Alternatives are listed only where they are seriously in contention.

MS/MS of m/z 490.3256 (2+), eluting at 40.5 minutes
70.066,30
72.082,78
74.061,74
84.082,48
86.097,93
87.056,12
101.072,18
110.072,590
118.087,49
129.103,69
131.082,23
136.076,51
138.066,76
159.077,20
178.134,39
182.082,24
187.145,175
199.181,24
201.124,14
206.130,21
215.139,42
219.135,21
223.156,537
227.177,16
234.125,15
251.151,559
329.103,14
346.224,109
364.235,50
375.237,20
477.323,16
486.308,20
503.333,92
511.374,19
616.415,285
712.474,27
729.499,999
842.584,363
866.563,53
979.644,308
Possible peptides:
#1 HLLIKRSL, near certain
Mass error: +2.9 ppm
Bond coverage: 6 of 7
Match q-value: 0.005
From protein: Dynactin subunit 4 (DCTN4, Q9UJW0)
Protein's organism: Homo sapiens
Measured neutral mass: 978.637 Da
Ion assignments:
* 84.082 = imm. K-NH3
* 86.097 = imm. L/I
* 110.072 = imm. H
* 199.181 = int. LL-CO
* 201.124 = y2-H2O
* 219.135 = y2
* 223.156 = a2
* 227.177 = int. LL
* 251.151 = b2
* 346.224 = b3-H2O
* 364.235 = b3
* 375.237 = y3
* 477.323 = b4
* 486.308 = y4-NH3
* 503.333 = y4
* 511.374 = int. LIKR
* 616.415 = y5
* 712.474 = y6-NH3
* 729.499 = y6
* 842.584 = y7
* 979.644 = precursor

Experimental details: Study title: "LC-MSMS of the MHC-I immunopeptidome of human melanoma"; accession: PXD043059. Sample source (organism): Homo sapiens. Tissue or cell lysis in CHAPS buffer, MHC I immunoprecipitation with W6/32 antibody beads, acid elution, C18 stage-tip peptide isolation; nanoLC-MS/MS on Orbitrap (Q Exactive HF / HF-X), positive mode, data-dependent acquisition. The peptides were analyzed without enzymatic digestion.